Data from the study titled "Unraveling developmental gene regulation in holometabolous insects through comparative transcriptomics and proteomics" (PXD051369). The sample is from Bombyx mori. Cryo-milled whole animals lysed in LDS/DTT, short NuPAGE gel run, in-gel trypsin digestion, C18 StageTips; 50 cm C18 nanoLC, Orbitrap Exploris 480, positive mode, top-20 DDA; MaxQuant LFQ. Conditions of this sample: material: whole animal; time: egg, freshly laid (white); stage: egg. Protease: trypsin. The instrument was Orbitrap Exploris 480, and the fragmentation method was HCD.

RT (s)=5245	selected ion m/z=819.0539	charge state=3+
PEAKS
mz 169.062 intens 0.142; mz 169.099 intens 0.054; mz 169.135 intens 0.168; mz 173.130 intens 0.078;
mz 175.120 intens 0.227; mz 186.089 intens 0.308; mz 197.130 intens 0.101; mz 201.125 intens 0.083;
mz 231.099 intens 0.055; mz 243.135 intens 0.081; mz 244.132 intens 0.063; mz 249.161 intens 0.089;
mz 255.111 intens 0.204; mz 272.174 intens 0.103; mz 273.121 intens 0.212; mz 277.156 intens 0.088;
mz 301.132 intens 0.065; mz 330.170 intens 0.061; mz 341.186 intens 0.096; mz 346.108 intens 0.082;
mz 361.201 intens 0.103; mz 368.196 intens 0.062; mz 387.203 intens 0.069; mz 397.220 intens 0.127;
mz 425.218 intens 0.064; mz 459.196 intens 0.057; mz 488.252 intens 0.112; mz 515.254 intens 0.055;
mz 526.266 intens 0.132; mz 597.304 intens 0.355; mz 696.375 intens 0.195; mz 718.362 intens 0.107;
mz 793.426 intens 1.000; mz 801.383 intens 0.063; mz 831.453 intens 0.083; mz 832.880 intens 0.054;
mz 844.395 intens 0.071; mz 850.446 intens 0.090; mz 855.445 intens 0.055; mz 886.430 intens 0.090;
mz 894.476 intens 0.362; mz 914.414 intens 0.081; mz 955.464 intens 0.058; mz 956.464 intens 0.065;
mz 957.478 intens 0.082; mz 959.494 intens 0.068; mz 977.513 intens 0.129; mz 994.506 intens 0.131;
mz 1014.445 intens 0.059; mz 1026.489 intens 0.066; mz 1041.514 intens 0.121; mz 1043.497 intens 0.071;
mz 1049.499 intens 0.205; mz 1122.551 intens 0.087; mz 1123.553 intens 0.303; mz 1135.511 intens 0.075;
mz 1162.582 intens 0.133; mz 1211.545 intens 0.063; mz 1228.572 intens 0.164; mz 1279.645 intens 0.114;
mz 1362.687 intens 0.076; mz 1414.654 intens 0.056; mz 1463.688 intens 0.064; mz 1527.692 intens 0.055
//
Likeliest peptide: ANSLELYHGNEWM(+15.99)TPVATSYR
Posterior probability: 0.99
Alternatives: none close
Mods: oxidation on M13 | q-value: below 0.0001 | Observed mass: 2454.140 Da | Order taken from the database: A1-N2, L4-E5, G9-E11, S19-Y20
Fragment annotation: 793.426: y(7) | 894.476: y(8) | 597.304: y(5) | 186.089: b(2) | 175.120: y(1) | 273.121: b(3) | 255.111: b(3)-H2O | 696.375: y(6) | 169.135: internal PV-CO | 1228.572: b(11) | 169.062: b(2)-NH3 | 526.266: y(4) | 977.513: y(9)-CH4SO | 397.220: y(7)(2+) | 1041.514: y(9) | 197.130: internal PV | 249.161: internal LY-CO | 277.156: internal LY | 201.125: internal SL | 914.414: y(15)(2+) | 243.135: internal LE | 173.130: internal SL-CO | 1026.489: y(17)-H2O(2+) | 301.132: internal YH | 956.464: b(17)-H2O(2+) | 425.218: y(3) | 1211.545: b(11)-NH3 | 368.196: b(4)-H2O | 330.170: internal SLE | 1414.654: b(12) | 515.254: b(5) | 1527.692: y(13) | 832.880: y(14)(2+)